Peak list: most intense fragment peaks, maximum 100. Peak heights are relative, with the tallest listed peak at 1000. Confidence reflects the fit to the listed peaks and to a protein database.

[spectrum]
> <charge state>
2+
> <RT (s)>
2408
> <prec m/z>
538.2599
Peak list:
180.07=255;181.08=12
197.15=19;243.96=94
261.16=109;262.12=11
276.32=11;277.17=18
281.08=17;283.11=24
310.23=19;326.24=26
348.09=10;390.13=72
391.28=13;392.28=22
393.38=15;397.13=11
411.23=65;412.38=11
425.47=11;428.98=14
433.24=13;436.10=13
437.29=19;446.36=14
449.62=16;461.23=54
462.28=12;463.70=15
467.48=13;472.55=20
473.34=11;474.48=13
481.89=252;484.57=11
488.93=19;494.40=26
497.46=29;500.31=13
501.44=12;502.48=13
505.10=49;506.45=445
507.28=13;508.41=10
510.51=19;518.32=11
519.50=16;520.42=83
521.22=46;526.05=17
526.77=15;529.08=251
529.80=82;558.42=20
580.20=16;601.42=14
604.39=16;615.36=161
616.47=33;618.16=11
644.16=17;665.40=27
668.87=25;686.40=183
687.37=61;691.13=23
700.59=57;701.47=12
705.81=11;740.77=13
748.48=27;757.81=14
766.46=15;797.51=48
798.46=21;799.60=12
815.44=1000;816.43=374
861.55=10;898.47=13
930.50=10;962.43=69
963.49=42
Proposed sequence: LM(+15.99)EAGFTYK
Chance of being right: 99%
Molecular formula: C49H74N10O15S | Matched intensity: 59% | Cleavages seen: 5 of 8 | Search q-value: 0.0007 | Residues whose order the peaks leave open: G5-F6, T7-K9
Annotated peaks: y3 = 411.23, y5 = 615.36, y6 = 686.40, y7 = 815.44, y8 = 962.43, y8(2+) = 481.89, b2 = 261.16, b3 = 390.13, b4 = 461.23, b6 = 665.40, y7-18 = 797.51, b7-18 = 748.48, precursor-18(2+) = 529.08, b3 iso1 = 391.28, y3 iso1 = 412.38, b4 iso1 = 462.28, y5 iso1 = 616.47, y6 iso1 = 687.37, y7 iso1 = 816.43, y8 iso1 = 963.49

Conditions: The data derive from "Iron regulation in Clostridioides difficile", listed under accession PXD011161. The specimen is from Clostridioides difficile 050-P50-2011. Proteins were cut into peptides with trypsin. Instrument: LTQ Orbitrap Elite (fragmentation by CID). Fragments were measured at unit resolution, so match them within 0.5 m/z.